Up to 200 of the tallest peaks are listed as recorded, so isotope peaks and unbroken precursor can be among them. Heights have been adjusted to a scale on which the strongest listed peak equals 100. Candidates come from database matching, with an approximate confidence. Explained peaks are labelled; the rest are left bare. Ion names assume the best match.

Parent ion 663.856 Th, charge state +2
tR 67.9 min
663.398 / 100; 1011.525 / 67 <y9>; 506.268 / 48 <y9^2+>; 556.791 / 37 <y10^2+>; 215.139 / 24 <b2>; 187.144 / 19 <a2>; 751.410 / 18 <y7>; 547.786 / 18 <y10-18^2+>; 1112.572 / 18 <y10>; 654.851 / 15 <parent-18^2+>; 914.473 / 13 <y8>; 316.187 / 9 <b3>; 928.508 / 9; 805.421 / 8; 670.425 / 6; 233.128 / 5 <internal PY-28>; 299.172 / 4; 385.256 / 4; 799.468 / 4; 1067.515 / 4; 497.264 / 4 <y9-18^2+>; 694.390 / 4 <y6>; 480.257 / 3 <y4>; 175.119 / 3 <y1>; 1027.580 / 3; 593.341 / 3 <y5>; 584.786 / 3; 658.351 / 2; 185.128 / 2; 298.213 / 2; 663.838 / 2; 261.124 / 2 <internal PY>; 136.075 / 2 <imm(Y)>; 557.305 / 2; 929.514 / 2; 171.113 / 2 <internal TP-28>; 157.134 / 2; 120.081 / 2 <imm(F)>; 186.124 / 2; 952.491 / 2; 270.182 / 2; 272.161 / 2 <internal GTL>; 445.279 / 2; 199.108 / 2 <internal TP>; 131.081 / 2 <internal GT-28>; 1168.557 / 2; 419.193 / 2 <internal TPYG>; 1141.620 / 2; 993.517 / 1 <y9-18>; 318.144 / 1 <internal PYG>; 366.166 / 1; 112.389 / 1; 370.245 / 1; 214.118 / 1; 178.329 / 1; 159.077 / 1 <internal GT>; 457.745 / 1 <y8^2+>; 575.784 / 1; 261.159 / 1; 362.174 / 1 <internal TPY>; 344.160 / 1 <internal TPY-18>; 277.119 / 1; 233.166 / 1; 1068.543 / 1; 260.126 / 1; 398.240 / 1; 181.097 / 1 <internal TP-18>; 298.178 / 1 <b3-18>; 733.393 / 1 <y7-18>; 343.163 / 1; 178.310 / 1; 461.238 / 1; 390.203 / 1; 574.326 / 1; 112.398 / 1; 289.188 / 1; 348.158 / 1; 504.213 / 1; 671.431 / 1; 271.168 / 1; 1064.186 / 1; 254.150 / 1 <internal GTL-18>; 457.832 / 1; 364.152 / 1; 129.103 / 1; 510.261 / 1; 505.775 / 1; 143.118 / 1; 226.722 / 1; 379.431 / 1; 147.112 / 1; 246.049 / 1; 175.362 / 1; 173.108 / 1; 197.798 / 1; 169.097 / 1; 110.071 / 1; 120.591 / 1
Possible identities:
1. TLTPYGTLSAFR [0.99]
Modifications: none; Calculated monoisotopic mass: 1325.6980 Da; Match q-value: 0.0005; Residues the ladder does not order: T1-L2, S9-F11

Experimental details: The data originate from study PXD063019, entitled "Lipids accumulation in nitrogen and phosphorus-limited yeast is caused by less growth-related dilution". Species listed for the study: Yarrowia lipolytica and Rhodotorula toruloides. The sample: strain: IFO0880; material: cells; method: label-free data-dependent acquisition, Orbitrap Fusion Lumos. Digestion was done with trypsin. Ions fragmented via HCD.